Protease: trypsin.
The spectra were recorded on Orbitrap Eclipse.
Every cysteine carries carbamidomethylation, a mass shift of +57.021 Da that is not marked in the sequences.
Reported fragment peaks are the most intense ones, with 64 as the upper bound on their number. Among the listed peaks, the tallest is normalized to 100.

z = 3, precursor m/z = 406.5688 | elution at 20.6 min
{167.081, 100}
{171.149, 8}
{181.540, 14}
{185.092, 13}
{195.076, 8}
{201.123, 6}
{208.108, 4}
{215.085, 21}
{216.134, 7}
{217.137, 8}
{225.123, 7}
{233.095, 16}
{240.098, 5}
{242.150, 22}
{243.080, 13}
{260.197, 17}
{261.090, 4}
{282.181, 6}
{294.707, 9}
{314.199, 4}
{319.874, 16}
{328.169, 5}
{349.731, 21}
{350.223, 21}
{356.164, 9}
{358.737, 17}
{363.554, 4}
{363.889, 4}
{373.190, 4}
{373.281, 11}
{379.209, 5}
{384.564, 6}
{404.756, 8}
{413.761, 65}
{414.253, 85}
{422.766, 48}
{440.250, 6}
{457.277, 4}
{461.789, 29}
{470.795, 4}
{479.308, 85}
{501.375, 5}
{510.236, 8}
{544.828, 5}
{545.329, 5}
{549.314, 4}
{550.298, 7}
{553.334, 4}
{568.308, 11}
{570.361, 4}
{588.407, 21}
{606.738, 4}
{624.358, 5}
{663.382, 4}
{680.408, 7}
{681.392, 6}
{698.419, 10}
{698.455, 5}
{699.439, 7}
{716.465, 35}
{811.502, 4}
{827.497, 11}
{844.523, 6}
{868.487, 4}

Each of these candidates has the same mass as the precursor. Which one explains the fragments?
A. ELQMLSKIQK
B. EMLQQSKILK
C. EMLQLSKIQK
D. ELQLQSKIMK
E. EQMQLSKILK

EMLQQSKILK (B).

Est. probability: 0.99
Marked peaks:
y2	260.20
y3	373.28
y4	501.38
y5	588.41
y5++	294.71
y6	716.47
y6++	358.74
y7	844.52
y7++	422.77
y7+++	282.18
y8++	479.31
y8+++	319.87
y9++	544.83
y9+++	363.55
b2	261.09
y6-H2O	698.46
y6-NH3	699.44
y6-H2O++	349.73
y6-NH3++	350.22
y7-NH3	827.50
y7-H2O++	413.76
y7-NH3++	414.25
y8-NH3++	470.80
b2-H2O	243.08
b3-H2O	356.16
a2	233.10
int. SK	216.13
int. LQ	242.15
int. MLQ	373.19
int. QSKI	457.28
y9+++ isotope	363.89
y9++ isotope	545.33